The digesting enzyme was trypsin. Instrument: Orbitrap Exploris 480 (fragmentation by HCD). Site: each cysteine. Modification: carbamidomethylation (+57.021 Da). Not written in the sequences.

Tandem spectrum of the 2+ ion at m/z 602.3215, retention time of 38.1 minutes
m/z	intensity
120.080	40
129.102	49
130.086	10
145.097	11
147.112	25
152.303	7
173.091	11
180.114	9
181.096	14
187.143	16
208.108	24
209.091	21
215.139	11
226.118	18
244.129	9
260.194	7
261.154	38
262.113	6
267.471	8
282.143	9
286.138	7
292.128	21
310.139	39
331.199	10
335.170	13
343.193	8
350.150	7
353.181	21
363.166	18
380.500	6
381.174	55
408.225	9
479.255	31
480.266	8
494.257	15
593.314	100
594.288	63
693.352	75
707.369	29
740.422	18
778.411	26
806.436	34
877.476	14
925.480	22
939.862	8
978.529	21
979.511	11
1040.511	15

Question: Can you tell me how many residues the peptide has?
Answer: 11 residues long.

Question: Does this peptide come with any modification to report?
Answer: No, none.

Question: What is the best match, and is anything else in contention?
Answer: QPTALVDAFNK - 99%

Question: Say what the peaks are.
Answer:
y1	147.11
y2	261.15
y3	408.23
y4	479.26
y5	594.29
y6	693.35
y7	806.44
y8	877.48
y9	978.53
b2	226.12
y1-H2O	129.10
y1-NH3	130.09
y2-NH3	244.13
b2-H2O	208.11
b2-NH3	209.09
b3-NH3	310.14
b4-NH3	381.17
b5-NH3	494.26
b7-H2O	707.37
b8-H2O	778.41
b9-H2O	925.48
b10-NH3	1040.51
parent-H2O++	593.31
TA-CO internal	145.10
TA internal	173.09
VDA internal	286.14
imm(F)	120.08

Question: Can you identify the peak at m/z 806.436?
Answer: The identity of the m/z 806.436 peak is y7: the last 7 residues (LVDAFNK), charge 1+.

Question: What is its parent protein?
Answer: LiPocalin-Related protein (lpr-5, Q23163), residues 193 to 203.

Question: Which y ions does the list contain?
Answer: y1, y2, y3, y4, y5, y6, y7, y8 and y9.

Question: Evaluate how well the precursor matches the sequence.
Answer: The error is -0.9 ppm, given a calculated m/z of 602.3220.